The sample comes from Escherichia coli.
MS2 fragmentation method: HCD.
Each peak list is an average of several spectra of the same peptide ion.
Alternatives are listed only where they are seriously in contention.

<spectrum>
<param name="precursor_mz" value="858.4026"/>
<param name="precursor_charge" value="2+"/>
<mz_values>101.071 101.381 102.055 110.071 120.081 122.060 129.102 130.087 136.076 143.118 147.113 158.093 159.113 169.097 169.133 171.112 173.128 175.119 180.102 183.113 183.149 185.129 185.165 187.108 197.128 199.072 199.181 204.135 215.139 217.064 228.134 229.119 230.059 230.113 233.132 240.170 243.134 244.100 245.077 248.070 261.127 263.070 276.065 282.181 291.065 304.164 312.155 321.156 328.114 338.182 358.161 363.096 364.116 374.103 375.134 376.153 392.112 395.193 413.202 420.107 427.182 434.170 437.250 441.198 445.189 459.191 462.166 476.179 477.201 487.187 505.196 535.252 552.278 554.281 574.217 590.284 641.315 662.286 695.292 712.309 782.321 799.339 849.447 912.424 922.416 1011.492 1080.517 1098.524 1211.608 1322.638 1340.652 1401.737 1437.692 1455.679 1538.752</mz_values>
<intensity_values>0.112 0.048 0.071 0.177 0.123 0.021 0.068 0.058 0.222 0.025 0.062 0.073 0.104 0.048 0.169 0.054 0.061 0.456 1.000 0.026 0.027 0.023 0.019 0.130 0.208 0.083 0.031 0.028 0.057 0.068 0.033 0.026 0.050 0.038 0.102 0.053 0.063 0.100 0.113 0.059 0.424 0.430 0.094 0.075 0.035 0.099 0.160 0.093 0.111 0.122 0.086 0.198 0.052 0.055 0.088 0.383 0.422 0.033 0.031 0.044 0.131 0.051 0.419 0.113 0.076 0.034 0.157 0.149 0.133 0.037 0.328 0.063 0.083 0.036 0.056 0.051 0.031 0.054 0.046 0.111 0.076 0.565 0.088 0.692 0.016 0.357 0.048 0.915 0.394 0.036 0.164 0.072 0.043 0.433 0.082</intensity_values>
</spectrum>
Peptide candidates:
1) IM(+15.99)DELSVISC(+57.02)DVYR - 99%
PTMs: oxidation on M2 and carbamidomethylation on C10 | Intensity explained: 72% | Protein match: Phosphoenolpyruvate carboxylase (ppc, P00864) | Residues: 656-669 | Protein's organism: Escherichia coli
Peak labels: [(102.055, "Imm-E"), (136.076, "Imm-Y"), (158.093, "y(1)-NH3"), (159.113, "int(SV-CO)"), (169.097, "int(SV-H2O)"), (175.119, "y(1)"), (187.108, "int(SV)"), (197.128, "b(2)-CH4SO"), (215.139, "int(EL-CO)"), (230.059, "int(SC(+57.02)-H2O)"), (233.132, "a(2)"), (243.134, "int(EL)"), (245.077, "int(DE)"), (248.070, "int(SC(+57.02))"), (261.127, "b(2)"), (263.070, "int(M(+15.99)D)"), (276.065, "int(C(+57.02)D)"), (312.155, "b(3)-CH4SO"), (321.156, "y(2)-NH3"), (338.182, "y(2)"), (358.161, "int(DEL)"), (363.096, "int(SC(+57.02)D)"), (374.103, "int(M(+15.99)DE-H2O)"), (375.134, "int(C(+57.02)DV)"), (376.153, "b(3)"), (392.112, "int(M(+15.99)DE)"), (437.250, "y(3)"), (441.198, "b(4)-CH4SO"), (445.189, "int(DELS)"), (462.166, "int(SC(+57.02)DV)"), (476.179, "int(ISC(+57.02)D)"), (477.201, "a(4)"), (487.187, "b(4)-H2O"), (505.196, "b(4)"), (535.252, "y(4)-NH3"), (552.278, "y(4)"), (554.281, "b(5)-CH4SO"), (641.315, "b(6)-CH4SO"), (712.309, "y(5)"), (782.321, "y(6)-NH3"), (799.339, "y(6)"), (912.424, "y(7)"), (1011.492, "y(8)"), (1080.517, "y(9)-H2O"), (1098.524, "y(9)"), (1211.608, "y(10)"), (1322.638, "y(11)-H2O"), (1340.652, "y(11)"), (1455.679, "y(12)")]